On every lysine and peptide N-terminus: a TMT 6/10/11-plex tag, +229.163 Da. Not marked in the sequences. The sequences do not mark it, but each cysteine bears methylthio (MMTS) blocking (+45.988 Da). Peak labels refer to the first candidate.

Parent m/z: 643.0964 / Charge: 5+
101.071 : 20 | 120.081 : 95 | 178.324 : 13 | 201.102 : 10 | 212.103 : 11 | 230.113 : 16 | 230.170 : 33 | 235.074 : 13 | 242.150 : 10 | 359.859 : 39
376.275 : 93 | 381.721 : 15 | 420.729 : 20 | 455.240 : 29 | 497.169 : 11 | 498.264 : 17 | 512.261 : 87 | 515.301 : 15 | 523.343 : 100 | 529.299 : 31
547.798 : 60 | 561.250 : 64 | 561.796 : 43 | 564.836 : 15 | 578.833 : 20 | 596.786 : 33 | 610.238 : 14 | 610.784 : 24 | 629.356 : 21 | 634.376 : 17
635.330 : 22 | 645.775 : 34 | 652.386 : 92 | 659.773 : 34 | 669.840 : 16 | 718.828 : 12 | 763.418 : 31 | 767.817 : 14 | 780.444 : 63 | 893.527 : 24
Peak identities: y1 +K 376.275 | y2 +F 523.343 | y3 +E 652.386 | y4 +Q 780.444 | y5 +I 893.527 | b9^2 610.238 | b10^2 +V 659.773 | y3-18 634.376 | y4-17 763.418 | y4-18^2 381.721 | b7-98^2 420.729 | b9-98^2 561.250 | b10-98^2 610.784 | b12-18^2 767.817 | QT-18 internal 212.103 | QT internal 230.113 | SM(ox) internal 235.074 | QI internal 242.150 | SM(ox)FD internal 497.169 | immonium Q 101.071 | immonium F 120.081 | tag ion 230.170
Candidate peptides:
- RAGAEGS(ph)S(ph)NVFSM(ox)FDQTQIQEFK | probable, 90%
PTMs: phosphorylation on S7, phosphorylation on S8 and oxidation on M13 | Monoisotopic mass: 3210.4500 Da | Precursor mass error: -1.4 ppm | Matched intensity: 61% | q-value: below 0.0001 | Protein: Myosin regulatory light chain 11 (Myl11, P97457) | Organism: Mus musculus | Neutral mass: 3210.446 Da

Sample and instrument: The biological material was derived from Mus musculus. Experimental condition: strain: C57BL/6J; material: quadriceps muscle; extract: TiO2 phosphopeptide enrichment (acetyl-lysine flow-through); sex: female; mixed groups: young, aged, aged + Corylin, pooled reference. The peptides result from digestion with trypsin. The measurements were made on Orbitrap Fusion Lumos.